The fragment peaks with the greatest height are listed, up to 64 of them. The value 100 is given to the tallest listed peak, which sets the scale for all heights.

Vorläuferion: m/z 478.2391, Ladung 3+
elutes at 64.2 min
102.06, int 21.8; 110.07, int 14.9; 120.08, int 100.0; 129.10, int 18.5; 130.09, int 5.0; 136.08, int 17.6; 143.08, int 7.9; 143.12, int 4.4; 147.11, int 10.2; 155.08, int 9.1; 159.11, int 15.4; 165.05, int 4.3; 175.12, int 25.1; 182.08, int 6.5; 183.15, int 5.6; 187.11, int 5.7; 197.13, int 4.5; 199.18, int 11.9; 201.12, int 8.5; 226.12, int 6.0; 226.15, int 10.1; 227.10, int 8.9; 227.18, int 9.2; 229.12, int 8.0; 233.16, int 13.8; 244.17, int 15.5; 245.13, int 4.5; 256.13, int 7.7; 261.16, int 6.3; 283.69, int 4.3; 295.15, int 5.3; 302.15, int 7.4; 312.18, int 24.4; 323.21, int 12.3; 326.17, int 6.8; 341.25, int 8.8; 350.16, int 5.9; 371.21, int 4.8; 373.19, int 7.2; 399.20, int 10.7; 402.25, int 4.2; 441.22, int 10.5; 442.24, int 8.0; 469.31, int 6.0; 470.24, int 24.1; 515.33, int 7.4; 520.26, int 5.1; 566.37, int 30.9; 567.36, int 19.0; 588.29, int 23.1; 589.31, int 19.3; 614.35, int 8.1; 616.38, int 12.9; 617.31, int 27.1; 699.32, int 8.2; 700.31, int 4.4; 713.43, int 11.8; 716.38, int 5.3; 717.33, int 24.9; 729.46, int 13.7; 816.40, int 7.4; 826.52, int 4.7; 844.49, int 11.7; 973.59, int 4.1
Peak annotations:
y1 +R: 175.12
y2 +H: 312.18
y3 +E: 441.22
y4 +F: 588.29
y5 +E: 717.33
y6 +V: 816.40
b4: 399.20
b5 +A: 470.24
b6 +F: 617.31
b7 +V: 716.38
y2-NH3: 295.15
y5-H2O: 699.32
y5-H2O^2+: 350.16
a4: 371.21
a5: 442.24
a6: 589.31
PG internal: 155.08
VE-CO internal: 201.12
VE internal: 229.12
PGF internal: 302.15
PGFA internal: 373.19
PGFAF internal: 520.26
immonium E: 102.06
immonium H: 110.07
immonium F: 120.08
Proposed peptide: PPGFAFVEFEHR
Est. probability: 0.99
PTMs: none | Molecular formula: C69H93N17O17 | Theoretical neutral mass: 1431.6935 Da | Error: +1.3 ppm | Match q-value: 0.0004 | Protein match: RNA-binding protein Rsf1 (Rsf1, Q24491) | Residues the ladder does not order: P1-F4

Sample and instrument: Origin (species): Drosophila melanogaster. Enzymatic digestion was performed using trypsin. Fragmentation by HCD; spectra measured on Q Exactive.